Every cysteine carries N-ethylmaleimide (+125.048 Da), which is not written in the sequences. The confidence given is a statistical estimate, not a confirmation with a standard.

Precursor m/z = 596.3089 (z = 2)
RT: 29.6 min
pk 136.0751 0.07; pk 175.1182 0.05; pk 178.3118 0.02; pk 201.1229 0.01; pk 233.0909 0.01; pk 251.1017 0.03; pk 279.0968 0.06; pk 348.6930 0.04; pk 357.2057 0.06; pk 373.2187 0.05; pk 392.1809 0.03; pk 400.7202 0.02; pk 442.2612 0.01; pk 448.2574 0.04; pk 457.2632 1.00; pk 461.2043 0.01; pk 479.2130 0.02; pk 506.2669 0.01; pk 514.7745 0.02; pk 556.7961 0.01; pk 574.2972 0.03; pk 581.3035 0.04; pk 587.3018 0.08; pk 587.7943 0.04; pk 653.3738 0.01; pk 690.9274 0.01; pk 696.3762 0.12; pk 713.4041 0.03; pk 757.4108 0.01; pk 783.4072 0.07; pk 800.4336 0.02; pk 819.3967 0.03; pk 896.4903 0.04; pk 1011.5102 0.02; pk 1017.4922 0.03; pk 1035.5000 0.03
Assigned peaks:
mz,ion
136.0751,Y immonium
175.1182,y1
201.1229,LS internal
251.1017,a2
279.0968,b2
348.6930,y6-NH3(2+)
357.2057,y6(2+)
373.2187,y3
392.1809,b3
400.7202,y7(2+)
448.2574,y8-H2O(2+)
457.2632,y8(2+)
461.2043,b4-H2O
479.2130,b4
506.2669,y9-NH3(2+)
514.7745,y9(2+)
587.3018,precursor-H2O(2+)
587.7943,precursor-NH3(2+)
696.3762,y6-NH3
713.4041,y6
783.4072,y7-NH3
800.4336,y7
819.3967,b7
896.4903,y8-NH3
1011.5102,y9-NH3
1017.4922,b9
Peptide call: YDLSPSRPTR (prob. 0.99)
Mods: none
Calculated monoisotopic mass: 1190.6044 Da
Precursor mass error: -1.0 ppm
Precursor neutral mass: 1190.603 Da
Peptide ends: one end was not made by the enzyme
Residues the ladder does not order: P5-R7, P8-T9

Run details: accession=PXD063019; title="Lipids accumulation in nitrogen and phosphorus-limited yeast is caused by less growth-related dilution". Species in the dataset: Yarrowia lipolytica and Rhodotorula toruloides. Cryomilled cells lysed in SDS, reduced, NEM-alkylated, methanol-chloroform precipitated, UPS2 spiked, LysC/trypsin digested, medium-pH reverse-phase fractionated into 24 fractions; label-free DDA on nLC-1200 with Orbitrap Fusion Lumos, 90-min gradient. Recorded for this sample: strain: IFO0880; material: cells; method: label-free data-dependent acquisition, Orbitrap Fusion Lumos. Proteolysis was carried out with trypsin. MS/MS fragmentation: HCD.